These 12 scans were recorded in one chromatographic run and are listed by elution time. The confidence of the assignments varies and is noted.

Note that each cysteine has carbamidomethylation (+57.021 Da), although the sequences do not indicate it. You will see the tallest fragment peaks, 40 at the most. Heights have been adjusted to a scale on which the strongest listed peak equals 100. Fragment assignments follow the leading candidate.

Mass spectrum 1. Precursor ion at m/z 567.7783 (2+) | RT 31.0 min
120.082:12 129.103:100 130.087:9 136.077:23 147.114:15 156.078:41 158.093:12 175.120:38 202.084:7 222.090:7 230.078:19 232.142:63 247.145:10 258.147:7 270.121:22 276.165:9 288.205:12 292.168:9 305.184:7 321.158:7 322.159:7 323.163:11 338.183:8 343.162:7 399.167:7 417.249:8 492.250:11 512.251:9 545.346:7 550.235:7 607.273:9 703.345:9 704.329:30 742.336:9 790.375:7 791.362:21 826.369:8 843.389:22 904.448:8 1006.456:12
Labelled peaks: y1 at 156.078 | immonium Y at 136.077 | y7 at 843.389 | y2 at 270.121 | y8 at 1006.456 | b2 at 292.168 | y4 at 512.251 | y6 at 742.336 | y7-17 at 826.369 | y3 at 399.167
Suggested sequence: KYTTELENH
Probability correct: 99%
Elemental formula: C49H75N13O18

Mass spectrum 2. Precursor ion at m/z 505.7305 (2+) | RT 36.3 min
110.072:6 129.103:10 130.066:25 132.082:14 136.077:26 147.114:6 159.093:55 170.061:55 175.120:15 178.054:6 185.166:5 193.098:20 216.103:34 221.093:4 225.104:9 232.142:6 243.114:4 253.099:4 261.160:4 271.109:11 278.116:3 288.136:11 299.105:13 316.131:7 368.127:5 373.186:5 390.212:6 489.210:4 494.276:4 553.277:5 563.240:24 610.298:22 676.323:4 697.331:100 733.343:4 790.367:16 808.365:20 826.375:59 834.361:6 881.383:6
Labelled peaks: immonium Y at 136.077 | y6 at 563.240 | a2 at 193.098 | y9 at 790.367 | y1 at 175.120 | y2 at 232.142 | b2 at 221.093 | y8 at 733.343 | y7 at 676.323 | b3 at 278.116
Suggested sequence: GYGGLGGGCGR
Probability correct: 90%
Elemental formula: C40H63N15O14S

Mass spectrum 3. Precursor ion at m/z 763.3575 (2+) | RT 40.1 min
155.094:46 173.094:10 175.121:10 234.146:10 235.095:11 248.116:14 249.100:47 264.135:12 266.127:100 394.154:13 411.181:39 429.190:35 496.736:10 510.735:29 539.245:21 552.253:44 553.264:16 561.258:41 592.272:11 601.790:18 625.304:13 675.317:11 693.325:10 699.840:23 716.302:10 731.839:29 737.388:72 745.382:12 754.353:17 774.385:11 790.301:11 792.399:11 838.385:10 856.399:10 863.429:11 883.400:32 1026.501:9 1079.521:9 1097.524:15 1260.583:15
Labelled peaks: b2 at 266.127 | b2-17 at 249.100 | b9-18(2+) at 552.253 | b9(2+) at 561.258 | b3-18 at 411.181 | b3 at 429.190 | b7 at 883.400 | b8(2+) at 510.735 | b10-18(2+) at 601.790 | b6 at 754.353 | y10 at 1097.524 | y11 at 1260.583 | b2-18 at 248.116 | y2 at 235.095 | int(AT) at 173.094 | int(PVEEHT) at 693.325
Suggested sequence: HQYPVEEHTVATD
Probability correct: 99%
Elemental formula: C66H96N18O24
From protein: Egg-specific protein (693022, Q17219)
Position in protein: 199-211

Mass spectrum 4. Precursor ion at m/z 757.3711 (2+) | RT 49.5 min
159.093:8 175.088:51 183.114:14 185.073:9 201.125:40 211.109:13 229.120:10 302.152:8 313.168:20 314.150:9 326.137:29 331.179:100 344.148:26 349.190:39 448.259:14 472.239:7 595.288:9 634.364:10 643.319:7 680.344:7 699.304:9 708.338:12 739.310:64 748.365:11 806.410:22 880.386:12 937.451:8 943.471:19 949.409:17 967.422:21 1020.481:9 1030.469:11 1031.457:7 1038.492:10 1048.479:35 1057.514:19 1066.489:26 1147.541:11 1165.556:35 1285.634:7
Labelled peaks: y2-18 at 331.179 | a2 at 201.125 | y2 at 349.190 | b10-18 at 1048.479 | b11 at 1165.556 | b3-18 at 326.137 | b10 at 1066.489 | b3 at 344.148 | y7 at 806.410 | b9 at 967.422 | y8 at 943.471 | y9 at 1057.514 | b9-18 at 949.409 | y3 at 448.259 | b2-18 at 211.109 | b6 at 708.338 | b8 at 880.386 | prec-18(2+) at 748.365 | b11-18 at 1147.541 | a10 at 1038.492 | b2 at 229.120 | y5 at 634.364 | int(VW(+15.99)) at 302.152 | immonium W at 159.093 | y8(2+) at 472.239 | y11 at 1285.634 | y11(2+) at 643.319 | a6 at 680.344
Suggested sequence: EVDINHGDSVVW(+15.99)K
Probability correct: 75%

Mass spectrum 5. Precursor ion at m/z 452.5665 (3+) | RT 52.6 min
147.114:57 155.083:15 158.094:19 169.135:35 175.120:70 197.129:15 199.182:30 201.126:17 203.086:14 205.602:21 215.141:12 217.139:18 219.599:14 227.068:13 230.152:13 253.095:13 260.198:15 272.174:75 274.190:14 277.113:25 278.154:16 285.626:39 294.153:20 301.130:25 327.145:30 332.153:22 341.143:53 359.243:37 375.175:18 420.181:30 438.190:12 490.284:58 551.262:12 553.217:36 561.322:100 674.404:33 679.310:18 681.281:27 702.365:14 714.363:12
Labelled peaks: y5 at 561.322 | y1 at 175.120 | y4 at 490.284 | b5(2+) at 341.143 | y3 at 359.243 | b4 at 553.217 | y6 at 674.404 | b3-18 at 420.181 | b5 at 681.281 | b2 at 301.130 | b4(2+) at 277.113 | y1-17 at 158.094 | b3(2+) at 219.599 | int(AM) at 203.086 | int(HD) at 253.095 | b3 at 438.190
Suggested sequence: HYHDQLAMALR at M+1
Probability correct: 99%
Elemental formula: C59H91N19O16S

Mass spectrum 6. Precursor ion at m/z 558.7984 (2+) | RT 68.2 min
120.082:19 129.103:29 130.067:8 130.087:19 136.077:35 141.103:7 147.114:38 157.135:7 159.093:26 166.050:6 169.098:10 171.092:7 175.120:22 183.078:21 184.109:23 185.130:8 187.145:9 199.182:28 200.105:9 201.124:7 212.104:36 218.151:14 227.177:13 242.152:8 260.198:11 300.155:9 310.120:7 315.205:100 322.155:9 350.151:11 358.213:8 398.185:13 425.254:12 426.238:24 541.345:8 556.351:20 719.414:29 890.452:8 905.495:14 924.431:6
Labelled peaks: y3 at 315.205 | y1 at 147.114 | b2 at 212.104 | immonium Y at 136.077 | y1-18 at 129.103 | y6 at 719.414 | immonium W at 159.093 | y4-17 at 426.238 | a2 at 184.109 | y5 at 556.351 | y1-17 at 130.087 | y7 at 905.495 | y2 at 218.151 | b3 at 398.185 | y4-18 at 425.254 | int(WY) at 350.151 | int(PA) at 169.098 | int(WY-28) at 322.155 | int(LQ) at 242.152 | y2-17 at 201.124 | int(PA-28) at 141.103
Suggested sequence: T(-18.01)QWYLQPAK
Probability correct: 90%
Elemental formula: C54H77N13O13
From protein: 30K protein 17 (101746885, H9B450)
Position in protein: 193-201

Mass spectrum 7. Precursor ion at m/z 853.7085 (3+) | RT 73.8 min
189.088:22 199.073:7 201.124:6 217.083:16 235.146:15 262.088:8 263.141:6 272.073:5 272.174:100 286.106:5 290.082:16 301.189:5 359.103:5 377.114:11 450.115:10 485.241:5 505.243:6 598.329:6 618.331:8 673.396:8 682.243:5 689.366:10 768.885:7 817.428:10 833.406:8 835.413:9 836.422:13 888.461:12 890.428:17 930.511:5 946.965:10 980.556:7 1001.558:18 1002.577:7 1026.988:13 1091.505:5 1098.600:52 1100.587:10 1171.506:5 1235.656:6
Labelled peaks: y10 at 1098.600 | a2 at 189.088 | y9 at 1001.558 | y16(2+) at 890.428 | b2 at 217.083 | int(EC) at 290.082 | y18(2+) at 1026.988 | y8 at 888.461 | b3 at 377.114 | y6 at 689.366 | int(CEC) at 450.115 | y17(2+) at 946.965 | y7 at 817.428 | y5 at 618.331 | y15(2+) at 833.406 | int(EC-28) at 262.088 | b2-18 at 199.073 | y14(2+) at 768.885 | y4 at 505.243 | y11 at 1235.656 | b3-18 at 359.103 | int(EC-18) at 272.073 | y20(2+) at 1171.506 | y19(2+) at 1091.505
Suggested sequence: SECECLNEADDHPLAQALTNDR at M+1
Probability correct: 99%
Elemental formula: C101H160N32O42S2
From protein: Thioredoxin (732882, Q1HQB0)
Position in protein: 133-154

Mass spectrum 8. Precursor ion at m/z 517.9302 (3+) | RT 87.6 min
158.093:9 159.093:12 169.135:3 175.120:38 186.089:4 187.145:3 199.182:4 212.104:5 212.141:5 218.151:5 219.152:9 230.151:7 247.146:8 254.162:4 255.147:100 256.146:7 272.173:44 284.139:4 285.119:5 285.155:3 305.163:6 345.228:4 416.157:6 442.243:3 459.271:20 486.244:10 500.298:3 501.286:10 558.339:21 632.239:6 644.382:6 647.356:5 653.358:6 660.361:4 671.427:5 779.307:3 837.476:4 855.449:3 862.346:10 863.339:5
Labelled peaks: y1 at 175.120 | y5 at 558.339 | y4 at 459.271 | b7-18 at 862.346 | y1-17 at 158.093 | b3 at 416.157 | b5 at 632.239 | y6 at 671.427 | y3 at 345.228 | b6 at 779.307 | y4-17 at 442.243
Suggested sequence: DYHTDFTIVNAVR at M+1
Probability correct: 99%
Elemental formula: C69H103N19O22
From protein: Hemolin (A0A8R2M820)
Position in protein: 3621-3633

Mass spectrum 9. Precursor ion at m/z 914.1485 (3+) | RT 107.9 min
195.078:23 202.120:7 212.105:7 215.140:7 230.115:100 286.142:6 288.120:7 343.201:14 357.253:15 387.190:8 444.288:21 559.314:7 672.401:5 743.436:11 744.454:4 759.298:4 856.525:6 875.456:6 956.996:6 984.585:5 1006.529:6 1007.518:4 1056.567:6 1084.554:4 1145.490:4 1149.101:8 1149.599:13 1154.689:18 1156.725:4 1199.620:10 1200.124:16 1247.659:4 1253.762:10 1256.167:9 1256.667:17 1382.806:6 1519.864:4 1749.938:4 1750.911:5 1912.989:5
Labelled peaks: b2 at 230.115 | y4 at 444.288 | y11 at 1154.689 | y23(2+) M+1 at 1256.667 | y22(2+) M+1 at 1200.124 | y3 at 357.253 | b3 at 343.201 | y21(2+) M+1 at 1149.599 | y7 at 743.436 | y12 at 1253.762 | y22(2+) at 1199.620 | y23(2+) at 1256.167 | int(TGEV) at 387.190 | y21(2+) at 1149.101 | y5 at 559.314 | int(TGE) at 288.120 | b2-18 at 212.105 | int(LT) at 215.140 | a2 at 202.120 | y13 at 1382.806 | y18(2+) at 1006.529 | int(GEV) at 286.142 | y17(2+) at 956.996 | y16(2+) at 875.456 | y8 at 856.525 | y6 at 672.401 | y17 at 1912.989 | y9 at 984.585 | y14 at 1519.864 | y16 at 1749.938 | y23-17(2+) at 1247.659
Suggested sequence: TQLTGEVVYN(+0.98)DHEVGLQIALDSPIK
Probability correct: 95%
Elemental formula: C121H194N30O42

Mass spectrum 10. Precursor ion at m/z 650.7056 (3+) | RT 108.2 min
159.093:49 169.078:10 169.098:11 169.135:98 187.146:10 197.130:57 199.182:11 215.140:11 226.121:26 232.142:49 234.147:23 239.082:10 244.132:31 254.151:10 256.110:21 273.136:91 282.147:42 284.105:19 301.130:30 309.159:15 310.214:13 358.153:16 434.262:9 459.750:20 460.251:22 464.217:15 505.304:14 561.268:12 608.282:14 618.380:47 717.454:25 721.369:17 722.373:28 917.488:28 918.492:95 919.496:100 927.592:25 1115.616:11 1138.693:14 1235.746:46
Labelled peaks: a2 at 273.136 | immonium W at 159.093 | y6 at 618.380 | y12 at 1235.746 | b2 at 301.130 | y9 at 927.592 | y7 at 717.454 | y2 at 234.147 | b2-17 at 284.105 | b3 at 358.153 | int(PPN) at 309.159 | y5 at 505.304 | y11 at 1138.693 | int(PLV) at 310.214 | y4 at 434.262
Suggested sequence: NWGIDKPPNPLVLASLSK at M+1
Probability correct: 99%
Elemental formula: C90H145N23O25
From protein: TROVE domain-containing protein (A0A8R1WIG7)
Position in protein: 362-379

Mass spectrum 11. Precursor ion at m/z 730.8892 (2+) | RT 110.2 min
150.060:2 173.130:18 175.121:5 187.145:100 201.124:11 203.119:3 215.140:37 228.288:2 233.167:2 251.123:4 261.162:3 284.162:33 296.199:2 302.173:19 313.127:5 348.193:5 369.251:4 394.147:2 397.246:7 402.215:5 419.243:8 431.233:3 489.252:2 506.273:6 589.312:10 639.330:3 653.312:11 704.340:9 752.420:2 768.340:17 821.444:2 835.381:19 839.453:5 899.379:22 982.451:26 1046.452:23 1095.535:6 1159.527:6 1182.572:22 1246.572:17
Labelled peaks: y2 at 313.127 | b8 at 839.453 | b6 at 639.330 | b4 at 431.233 | b7 at 752.420 | b8-18 at 821.444 | y1 at 150.060
Suggested sequence: IVSMHALSPIVYM
Probability correct: 90%
Elemental formula: C67H109N15O17S2
From protein: Egg-specific protein (693022, Q17219)
Position in protein: 348-360

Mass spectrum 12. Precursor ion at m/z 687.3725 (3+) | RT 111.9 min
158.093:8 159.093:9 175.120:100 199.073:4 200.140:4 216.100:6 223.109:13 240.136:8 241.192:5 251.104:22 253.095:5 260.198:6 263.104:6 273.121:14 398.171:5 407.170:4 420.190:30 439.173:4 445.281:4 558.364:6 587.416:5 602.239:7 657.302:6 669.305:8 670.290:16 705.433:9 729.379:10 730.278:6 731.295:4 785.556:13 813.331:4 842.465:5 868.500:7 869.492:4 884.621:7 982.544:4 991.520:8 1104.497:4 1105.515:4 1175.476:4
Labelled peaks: y7 at 785.556 | immonium W at 159.093 | b4 at 602.239 | y8 at 884.621 | y2 at 260.198 | y5 at 587.416 | b2 at 253.095 | b6-18 at 813.331 | b6-18(2+) at 407.170 | b9 at 1175.476 | b3 at 439.173
Suggested sequence: HDWYQTESQVVVTILIK at M+1
Probability correct: 90%
Elemental formula: C95H147N23O28
From protein: Protein SGT1 homolog (101742272, A0A8R2AQA2)
Position in protein: 20-36

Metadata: Material from Bombyx mori was analysed. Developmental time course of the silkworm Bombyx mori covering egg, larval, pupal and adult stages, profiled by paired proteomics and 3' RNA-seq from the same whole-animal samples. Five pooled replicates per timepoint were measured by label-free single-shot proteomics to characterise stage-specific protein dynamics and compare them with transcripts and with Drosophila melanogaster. The protease here was trypsin. Which instrument and fragmentation? Orbitrap Exploris 480 and HCD.